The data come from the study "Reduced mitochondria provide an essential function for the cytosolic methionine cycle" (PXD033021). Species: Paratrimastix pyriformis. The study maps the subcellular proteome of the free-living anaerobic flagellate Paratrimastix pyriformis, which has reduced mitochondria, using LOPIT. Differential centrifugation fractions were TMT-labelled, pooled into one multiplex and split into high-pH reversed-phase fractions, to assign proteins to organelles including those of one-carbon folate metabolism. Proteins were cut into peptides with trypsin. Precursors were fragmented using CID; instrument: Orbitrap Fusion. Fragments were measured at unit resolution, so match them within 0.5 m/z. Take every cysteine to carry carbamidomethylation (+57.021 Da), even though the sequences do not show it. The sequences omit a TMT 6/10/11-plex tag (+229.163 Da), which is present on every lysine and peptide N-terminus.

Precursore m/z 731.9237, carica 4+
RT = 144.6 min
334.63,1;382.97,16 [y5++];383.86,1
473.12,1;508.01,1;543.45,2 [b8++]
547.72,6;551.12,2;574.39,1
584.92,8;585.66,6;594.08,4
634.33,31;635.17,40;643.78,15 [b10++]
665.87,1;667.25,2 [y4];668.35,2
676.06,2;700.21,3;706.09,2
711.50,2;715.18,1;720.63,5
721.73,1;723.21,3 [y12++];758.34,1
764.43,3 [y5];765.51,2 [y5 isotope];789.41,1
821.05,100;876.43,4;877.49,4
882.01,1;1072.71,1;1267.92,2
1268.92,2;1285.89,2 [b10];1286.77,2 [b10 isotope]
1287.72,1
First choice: IVQALEMATVPPQGLPQASPPPPK
How sure: 90%
Chemical formula: C128[13C]8H224N30[15N]2O36S
Calculated mass: 2923.6611 Da
Precursor error: +1.6 ppm
Share of listed intensity explained: 17%
Bonds covered: 5 of 23
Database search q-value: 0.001
Species: Paratrimastix pyriformis